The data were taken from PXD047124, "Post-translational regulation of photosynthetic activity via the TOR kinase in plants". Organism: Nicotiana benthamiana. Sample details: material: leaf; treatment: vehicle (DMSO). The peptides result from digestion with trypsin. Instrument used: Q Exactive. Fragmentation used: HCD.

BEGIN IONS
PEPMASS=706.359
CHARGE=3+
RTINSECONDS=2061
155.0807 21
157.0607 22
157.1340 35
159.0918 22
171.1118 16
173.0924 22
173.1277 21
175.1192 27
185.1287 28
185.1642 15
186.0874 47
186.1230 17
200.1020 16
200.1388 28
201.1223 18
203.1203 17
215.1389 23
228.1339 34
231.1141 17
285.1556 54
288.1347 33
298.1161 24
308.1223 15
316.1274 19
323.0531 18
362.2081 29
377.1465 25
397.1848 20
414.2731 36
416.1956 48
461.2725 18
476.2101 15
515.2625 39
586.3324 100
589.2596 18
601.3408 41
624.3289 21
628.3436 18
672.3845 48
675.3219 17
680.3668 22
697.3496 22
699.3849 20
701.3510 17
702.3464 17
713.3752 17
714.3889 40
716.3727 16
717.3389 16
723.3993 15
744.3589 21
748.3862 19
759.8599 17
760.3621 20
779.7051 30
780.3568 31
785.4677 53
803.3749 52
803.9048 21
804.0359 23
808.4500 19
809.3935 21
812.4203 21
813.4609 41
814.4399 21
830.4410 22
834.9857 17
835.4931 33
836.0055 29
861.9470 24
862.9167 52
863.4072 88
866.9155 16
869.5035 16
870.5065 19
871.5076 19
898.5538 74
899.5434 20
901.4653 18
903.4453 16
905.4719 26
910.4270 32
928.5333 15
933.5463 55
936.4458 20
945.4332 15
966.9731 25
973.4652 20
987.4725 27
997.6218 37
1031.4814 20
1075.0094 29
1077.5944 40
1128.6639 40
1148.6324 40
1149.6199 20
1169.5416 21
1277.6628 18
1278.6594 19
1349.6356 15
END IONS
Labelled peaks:
b3 308.1223
y6++ 362.2081
b4-H2O 377.1465
b5-H2O 476.2101
y5 624.3289
b7-H2O 675.3219
y6 723.3993
y14++ 748.3862
y15-NH3++ 803.9048
y15++ 812.4203
y16++ 861.9470
y17++ 905.4719
y8 933.5463
y10 1077.5944
y11 1148.6324
y12 1277.6628
y12 13C 1278.6594
ID: SGYSVQAFEAGSPLVDKFSK
Reliability: 90%
Mods: none; Theoretical neutral mass: 2116.0477 Da; Matched intensity: 16%; Backbone bonds with an ion: 10 of 19; Measured neutral mass: 2116.055 Da; Order taken from the database: S1-Y3, A7-F8, G11-S12, P13-L14, D16-K20